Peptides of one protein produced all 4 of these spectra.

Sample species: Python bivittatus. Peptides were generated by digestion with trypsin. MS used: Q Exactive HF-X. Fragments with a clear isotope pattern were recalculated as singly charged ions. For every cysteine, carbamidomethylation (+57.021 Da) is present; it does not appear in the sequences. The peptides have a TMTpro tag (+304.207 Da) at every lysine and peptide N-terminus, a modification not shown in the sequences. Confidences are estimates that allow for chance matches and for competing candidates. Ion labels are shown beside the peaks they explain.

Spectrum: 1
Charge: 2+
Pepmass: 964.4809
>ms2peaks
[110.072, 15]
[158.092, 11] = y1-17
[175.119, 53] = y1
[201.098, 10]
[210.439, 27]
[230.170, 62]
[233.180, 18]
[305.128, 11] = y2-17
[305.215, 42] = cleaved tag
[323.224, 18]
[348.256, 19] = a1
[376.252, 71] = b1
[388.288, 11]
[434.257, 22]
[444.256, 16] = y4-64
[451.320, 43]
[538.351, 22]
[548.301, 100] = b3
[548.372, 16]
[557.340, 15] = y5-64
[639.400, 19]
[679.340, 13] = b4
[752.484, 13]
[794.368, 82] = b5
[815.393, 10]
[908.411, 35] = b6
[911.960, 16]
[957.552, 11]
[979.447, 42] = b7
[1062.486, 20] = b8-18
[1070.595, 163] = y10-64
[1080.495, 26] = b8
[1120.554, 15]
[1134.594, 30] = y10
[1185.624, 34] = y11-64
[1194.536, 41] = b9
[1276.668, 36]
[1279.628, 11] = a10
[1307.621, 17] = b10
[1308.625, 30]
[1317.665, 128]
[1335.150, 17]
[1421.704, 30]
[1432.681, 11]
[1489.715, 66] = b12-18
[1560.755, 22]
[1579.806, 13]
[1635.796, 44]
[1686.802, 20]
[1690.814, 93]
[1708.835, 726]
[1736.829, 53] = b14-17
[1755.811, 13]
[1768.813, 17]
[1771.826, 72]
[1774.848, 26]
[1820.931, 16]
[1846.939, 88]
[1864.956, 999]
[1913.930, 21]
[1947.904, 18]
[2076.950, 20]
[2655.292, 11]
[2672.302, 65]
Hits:
#1 AGDMDNATNILSVM[+15.9949]R [firm, 99%]

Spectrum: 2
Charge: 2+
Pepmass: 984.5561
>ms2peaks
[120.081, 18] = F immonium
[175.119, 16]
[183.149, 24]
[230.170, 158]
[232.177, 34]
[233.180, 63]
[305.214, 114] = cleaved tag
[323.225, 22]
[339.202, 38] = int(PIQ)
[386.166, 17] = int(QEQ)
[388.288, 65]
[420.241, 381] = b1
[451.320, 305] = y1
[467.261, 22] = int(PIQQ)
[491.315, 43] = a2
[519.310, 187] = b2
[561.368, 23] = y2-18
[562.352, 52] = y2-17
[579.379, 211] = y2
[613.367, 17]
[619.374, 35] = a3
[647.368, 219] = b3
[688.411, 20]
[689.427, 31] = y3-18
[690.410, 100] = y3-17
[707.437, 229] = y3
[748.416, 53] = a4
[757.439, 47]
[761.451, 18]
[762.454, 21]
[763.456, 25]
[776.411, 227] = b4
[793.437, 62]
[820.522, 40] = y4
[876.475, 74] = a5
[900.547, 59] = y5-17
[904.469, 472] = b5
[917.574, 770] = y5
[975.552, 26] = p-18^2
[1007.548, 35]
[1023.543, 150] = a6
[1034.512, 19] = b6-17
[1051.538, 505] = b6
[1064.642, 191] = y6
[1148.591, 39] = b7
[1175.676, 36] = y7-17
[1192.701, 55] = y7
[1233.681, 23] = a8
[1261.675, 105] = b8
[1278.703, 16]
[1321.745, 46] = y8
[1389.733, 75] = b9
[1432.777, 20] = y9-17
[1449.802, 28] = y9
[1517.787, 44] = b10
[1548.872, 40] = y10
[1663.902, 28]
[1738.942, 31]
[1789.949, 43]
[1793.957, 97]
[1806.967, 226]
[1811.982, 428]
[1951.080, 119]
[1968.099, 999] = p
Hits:
#1 DVQEQFPIQQK [firm, 99%]

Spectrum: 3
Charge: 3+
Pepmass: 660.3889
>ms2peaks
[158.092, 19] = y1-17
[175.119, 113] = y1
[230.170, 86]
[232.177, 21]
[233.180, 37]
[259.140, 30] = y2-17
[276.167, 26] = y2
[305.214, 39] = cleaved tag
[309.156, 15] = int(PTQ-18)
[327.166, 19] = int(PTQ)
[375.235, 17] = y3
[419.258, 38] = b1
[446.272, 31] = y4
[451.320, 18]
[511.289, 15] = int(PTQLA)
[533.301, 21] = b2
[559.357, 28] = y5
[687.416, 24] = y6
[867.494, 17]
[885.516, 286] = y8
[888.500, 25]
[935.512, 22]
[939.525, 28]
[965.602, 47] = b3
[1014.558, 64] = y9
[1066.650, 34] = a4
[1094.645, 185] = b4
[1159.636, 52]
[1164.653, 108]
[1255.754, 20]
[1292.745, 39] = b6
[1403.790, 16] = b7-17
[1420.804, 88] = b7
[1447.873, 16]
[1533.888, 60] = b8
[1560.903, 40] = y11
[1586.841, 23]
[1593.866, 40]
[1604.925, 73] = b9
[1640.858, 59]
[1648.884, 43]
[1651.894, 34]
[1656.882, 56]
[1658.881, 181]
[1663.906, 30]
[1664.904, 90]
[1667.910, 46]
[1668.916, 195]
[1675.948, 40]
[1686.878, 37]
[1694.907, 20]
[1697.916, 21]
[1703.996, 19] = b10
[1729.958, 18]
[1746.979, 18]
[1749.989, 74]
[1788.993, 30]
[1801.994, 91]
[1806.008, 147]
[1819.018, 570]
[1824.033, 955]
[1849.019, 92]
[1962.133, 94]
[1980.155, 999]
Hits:
#1 NNKEPTQLAVTR [firm, 99%]

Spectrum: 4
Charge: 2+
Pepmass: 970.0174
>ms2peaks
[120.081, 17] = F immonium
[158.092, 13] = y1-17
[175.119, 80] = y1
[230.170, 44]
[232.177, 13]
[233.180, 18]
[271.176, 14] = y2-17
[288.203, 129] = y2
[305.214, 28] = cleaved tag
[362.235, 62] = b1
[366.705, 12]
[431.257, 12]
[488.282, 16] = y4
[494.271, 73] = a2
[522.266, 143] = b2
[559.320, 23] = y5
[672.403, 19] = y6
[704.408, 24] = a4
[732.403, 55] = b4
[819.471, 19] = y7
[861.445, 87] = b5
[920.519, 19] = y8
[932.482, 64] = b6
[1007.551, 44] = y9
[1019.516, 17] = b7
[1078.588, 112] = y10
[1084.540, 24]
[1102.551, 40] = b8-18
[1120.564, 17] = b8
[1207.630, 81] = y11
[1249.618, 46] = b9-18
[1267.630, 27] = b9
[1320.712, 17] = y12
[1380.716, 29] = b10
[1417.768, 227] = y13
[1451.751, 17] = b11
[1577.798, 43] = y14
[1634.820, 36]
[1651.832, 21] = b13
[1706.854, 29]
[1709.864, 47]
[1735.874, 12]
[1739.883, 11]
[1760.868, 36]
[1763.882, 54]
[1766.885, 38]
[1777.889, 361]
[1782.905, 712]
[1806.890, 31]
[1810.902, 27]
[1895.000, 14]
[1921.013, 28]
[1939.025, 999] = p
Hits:
#1 GCPIEASTFLAAEIR [firm, 99%]

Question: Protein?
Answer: Leucine-rich PPR motif-containing protein, mitochondrial (LRPPRC, A0A9F2NB06).

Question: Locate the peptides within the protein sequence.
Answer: DVQEQFPIQQK (65-75), AGDMDNATNILSVMR (242-256), GCPIEASTFLAAEIR (499-513), NNKEPTQLAVTR (1115-1126).

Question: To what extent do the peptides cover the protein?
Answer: 53 of 1377 residues (4%).